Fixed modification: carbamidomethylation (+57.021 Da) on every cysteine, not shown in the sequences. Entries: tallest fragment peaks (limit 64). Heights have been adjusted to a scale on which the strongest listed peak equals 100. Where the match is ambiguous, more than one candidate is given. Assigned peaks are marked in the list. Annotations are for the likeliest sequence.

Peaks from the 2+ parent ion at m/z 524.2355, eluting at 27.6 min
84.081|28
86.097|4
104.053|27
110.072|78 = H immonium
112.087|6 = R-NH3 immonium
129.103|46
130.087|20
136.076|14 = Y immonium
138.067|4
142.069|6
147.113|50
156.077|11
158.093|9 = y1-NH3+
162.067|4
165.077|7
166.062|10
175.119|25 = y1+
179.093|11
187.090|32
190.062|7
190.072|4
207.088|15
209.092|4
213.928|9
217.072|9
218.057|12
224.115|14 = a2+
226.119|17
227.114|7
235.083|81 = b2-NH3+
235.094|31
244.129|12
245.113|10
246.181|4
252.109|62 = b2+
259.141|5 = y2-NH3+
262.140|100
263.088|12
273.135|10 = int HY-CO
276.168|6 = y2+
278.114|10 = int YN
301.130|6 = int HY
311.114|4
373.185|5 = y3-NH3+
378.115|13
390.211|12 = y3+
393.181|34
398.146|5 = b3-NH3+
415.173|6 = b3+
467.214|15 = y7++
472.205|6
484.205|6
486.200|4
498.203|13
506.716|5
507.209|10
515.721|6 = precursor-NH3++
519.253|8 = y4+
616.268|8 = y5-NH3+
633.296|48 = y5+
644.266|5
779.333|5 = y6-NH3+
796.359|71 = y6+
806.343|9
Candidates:
* NHYNENTR: 0.99
Modified residues: none
Precursor mass error: +3.3 ppm
Explained intensity: 45%
Backbone bonds with an ion: 7 of 7
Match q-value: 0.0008
Measured neutral mass: 1046.456 Da
Order not fixed by the main ion series: none

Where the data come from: The specimen is from Staphylococcus aureus. Conditions of this sample: strain: SA191REV (sequence type 239); material: cells; medium: LB. Proteins were digested with trypsin. Which instrument? Q Exactive HF.